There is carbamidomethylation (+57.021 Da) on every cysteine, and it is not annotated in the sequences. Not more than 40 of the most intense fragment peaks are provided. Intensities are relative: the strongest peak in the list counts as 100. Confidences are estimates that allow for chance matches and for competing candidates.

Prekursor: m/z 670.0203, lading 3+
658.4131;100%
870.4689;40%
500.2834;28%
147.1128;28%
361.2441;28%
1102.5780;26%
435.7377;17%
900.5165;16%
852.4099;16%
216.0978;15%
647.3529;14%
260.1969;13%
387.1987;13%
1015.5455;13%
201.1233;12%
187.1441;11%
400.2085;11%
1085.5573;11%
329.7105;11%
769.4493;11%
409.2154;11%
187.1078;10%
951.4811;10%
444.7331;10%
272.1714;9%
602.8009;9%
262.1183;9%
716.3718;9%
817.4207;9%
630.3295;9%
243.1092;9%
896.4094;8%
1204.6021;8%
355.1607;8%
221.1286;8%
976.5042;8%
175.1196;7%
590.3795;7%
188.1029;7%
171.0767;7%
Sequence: [Carbamyl]-KSQIFSTASDNQPTVTIK
P(correct): 99%
Modified residues: carbamylation on the N-terminus
Molecular formula: C86H142N24O31
Precursor error: +5.9 ppm
Bond coverage: 10 of 17
Organism: Homo sapiens
Neutral mass: 2007.039 Da
What each peak is:
  147.1128 y1
  188.1029 int. SQ-CO
  201.1233 int. TV
  216.0978 int. SQ
  243.1092 int. NQ
  260.1969 y2
  329.7105 y6++
  361.2441 y3
  387.1987 b3
  409.2154 b7-H2O++
  444.7331 b8-H2O++
  500.2834 b4
  630.3295 b5-NH3
  647.3529 b5
  658.4131 y6
  716.3718 b6-H2O
  769.4493 y7-NH3
  817.4207 b7-H2O
  900.5165 y8
  1015.5455 y9
  1085.5573 y10-NH3
  1102.5780 y10

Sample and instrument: The analysed material came from Homo sapiens. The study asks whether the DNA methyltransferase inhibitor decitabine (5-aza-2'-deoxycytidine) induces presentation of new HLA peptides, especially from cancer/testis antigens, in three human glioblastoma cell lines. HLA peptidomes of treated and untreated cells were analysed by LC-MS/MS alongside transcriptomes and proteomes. The sample: material: glioblastoma cell line cells. Fragmentation | HCD.